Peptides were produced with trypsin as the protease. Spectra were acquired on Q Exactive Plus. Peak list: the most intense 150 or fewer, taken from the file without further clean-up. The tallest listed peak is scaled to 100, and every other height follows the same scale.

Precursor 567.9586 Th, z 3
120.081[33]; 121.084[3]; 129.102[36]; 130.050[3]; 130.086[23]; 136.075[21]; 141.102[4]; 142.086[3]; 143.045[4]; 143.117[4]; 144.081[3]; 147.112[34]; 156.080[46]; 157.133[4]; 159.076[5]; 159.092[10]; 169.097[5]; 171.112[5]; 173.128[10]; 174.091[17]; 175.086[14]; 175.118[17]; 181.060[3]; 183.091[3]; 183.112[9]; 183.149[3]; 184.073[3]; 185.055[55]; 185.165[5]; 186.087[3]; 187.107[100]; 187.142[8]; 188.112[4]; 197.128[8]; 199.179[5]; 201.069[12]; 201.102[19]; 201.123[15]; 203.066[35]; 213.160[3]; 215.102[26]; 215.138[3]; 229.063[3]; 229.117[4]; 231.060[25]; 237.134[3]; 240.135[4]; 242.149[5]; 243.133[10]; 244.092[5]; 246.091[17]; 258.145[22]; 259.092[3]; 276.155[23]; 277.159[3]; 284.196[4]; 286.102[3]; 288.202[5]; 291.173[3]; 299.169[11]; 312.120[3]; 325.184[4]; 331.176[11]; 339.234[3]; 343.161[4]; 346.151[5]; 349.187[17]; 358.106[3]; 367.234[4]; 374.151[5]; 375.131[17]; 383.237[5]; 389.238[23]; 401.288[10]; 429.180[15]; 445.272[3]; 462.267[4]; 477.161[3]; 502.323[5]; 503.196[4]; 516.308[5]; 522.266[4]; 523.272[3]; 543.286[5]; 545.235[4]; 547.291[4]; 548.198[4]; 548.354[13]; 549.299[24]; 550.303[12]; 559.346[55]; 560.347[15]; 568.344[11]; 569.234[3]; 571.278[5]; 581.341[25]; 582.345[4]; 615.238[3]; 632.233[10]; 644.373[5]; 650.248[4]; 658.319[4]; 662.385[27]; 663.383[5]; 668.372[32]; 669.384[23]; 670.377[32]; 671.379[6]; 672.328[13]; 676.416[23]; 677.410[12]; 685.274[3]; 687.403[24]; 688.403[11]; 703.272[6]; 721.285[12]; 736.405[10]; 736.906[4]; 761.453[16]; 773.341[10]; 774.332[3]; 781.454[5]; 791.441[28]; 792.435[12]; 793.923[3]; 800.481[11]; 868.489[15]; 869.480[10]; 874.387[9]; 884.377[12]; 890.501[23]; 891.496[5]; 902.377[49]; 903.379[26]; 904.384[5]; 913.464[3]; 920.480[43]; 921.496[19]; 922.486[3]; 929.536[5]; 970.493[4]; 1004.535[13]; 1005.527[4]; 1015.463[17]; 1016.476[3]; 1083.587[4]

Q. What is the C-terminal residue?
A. Lysine (K).

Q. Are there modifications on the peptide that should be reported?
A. No modification to report.

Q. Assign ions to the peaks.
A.
y1	147.112
y2	276.155
y3	389.238
y4	502.323
y5	559.346
y6	687.403
y7	800.481
y8	929.536
y13^2	736.405
y14^2	793.923
b2	231.060
b5	545.235
b7	773.341
b8	902.377
b9	1015.463
y1-H2O	129.102
y1-NH3	130.086
y2-H2O	258.145
y6-H2O	669.384
y6-NH3	670.377
b8-H2O	884.377
a2	203.066
a8	874.387
int(GLL)	284.196
int(LQG)	299.169
y2+i	277.159
y5+i	560.347
y6-NH3+i	671.379
y6+i	688.403
y13^2+i	736.906
b8+i	903.379
b8+2i	904.384

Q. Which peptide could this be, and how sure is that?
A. DDTGRVEELQGLLEK, almost certain

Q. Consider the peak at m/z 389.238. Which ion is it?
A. Assignment for m/z 389.238: y3, i.e. the last 3 residues (LEK), charge 1+.

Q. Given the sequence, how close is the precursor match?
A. Referenced to the computed m/z of 567.9600, the error is -2.4 ppm.

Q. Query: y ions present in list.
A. y1, y2, y3, y4, y5, y6, y7, y8, y13 and y14.